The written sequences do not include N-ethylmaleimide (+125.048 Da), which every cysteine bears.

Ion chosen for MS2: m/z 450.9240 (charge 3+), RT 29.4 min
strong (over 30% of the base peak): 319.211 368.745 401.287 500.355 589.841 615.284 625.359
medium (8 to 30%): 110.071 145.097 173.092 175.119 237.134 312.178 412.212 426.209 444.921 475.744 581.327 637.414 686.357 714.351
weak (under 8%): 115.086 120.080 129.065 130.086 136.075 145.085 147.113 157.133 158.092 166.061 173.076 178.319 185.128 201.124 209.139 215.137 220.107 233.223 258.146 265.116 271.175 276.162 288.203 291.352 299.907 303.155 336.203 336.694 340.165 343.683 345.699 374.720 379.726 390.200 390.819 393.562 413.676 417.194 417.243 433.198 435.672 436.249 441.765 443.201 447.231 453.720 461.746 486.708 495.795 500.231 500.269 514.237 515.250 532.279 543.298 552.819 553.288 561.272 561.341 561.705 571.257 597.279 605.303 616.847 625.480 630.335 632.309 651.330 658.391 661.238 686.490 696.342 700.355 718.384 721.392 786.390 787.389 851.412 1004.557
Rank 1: TAGNRDVHVILR
Conf.: near certain
Modified residues: none
Chemical formula: C57H99N21O17
Theoretical neutral mass: 1349.7528 Da
Share of listed intensity explained: 76%
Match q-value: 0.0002
Observed mass: 1349.750 Da
Interpreted peaks: 175.119 [y1] | 288.203 [y2] | 401.287 [y3] | 500.355 [y4] | 637.414 [y5] | 319.211 [y5^2] | 368.745 [y6^2] | 589.841 [y10^2] | 393.562 [y10^3] | 625.359 [y11^2] | 417.243 [y11^3] | 173.092 [b2] | 615.284 [b6] | 714.351 [b7] | 851.412 [b8] | 426.209 [b8^2] | 475.744 [b9^2] | 158.092 [y1-NH3] | 271.175 [y2-NH3] | 495.795 [y8-NH3^2] | 552.819 [y9-NH3^2] | 581.327 [y10-NH3^2] | 616.847 [y11-NH3^2] | 597.279 [b6-H2O] | 696.342 [b7-H2O] | 145.097 [a2] | 686.357 [a7] | 444.921 [parent-H2O^3] | 129.065 [internal AG] | 209.139 [internal VH-CO] | 237.134 [internal VH] | 336.203 [internal VHV] | 443.201 [internal GNRD] | 110.071 [immonium H]

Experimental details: Organisms in this study: Yarrowia lipolytica and Rhodotorula toruloides. Sample conditions: strain: IFO0880; material: cells; method: label-free data-dependent acquisition, Orbitrap Fusion Lumos. Enzyme: trypsin. Fragmentation by HCD.